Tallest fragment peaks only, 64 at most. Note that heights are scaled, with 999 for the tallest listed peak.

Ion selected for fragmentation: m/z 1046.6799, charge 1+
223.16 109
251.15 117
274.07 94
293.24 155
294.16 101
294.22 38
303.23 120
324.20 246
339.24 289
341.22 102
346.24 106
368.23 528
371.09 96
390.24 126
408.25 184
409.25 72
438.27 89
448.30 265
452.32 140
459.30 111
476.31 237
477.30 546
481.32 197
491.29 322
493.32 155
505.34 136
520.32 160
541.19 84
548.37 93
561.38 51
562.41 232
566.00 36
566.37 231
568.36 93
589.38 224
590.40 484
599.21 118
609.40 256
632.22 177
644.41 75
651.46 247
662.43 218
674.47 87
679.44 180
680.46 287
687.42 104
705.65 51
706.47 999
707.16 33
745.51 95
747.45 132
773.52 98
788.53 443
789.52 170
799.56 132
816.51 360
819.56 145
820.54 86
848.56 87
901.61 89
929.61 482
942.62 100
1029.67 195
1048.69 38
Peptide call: NLLPKLHIV
Reliability: confident
Elemental formula: C50H87N13O11
Monoisotopic mass: 1045.6648 Da
Measured neutral mass: 1045.673 Da
Residues the ladder does not order: N1-L2
Fragment assignments: 368.23 is y3+ | 481.32 is y4+ | 609.40 is y5+ | 706.47 is y6+ | 819.56 is y7+ | 341.22 is b3+ | 438.27 is b4+ | 566.37 is b5+ | 679.44 is b6+ | 816.51 is b7+ | 929.61 is b8+ | 548.37 is b5-H2O+ | 662.43 is b6-NH3+ | 651.46 is a6+ | 788.53 is a7+ | 901.61 is a8+ | 1029.67 is p-NH3+ | 339.24 is LPK internal | 476.31 is PKLH internal | 589.38 is PKLHI internal

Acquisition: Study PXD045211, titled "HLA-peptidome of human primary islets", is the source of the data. The biological material was derived from Homo sapiens. The sample: material: pancreatic islets; clinical group: non-diabetic donor; treatment: none (untreated); extract: HLA class I-bound peptides (W6/32 immunoprecipitation). Peptides analyzed as is, no protease digest. Spectrometer: timsTOF SCP.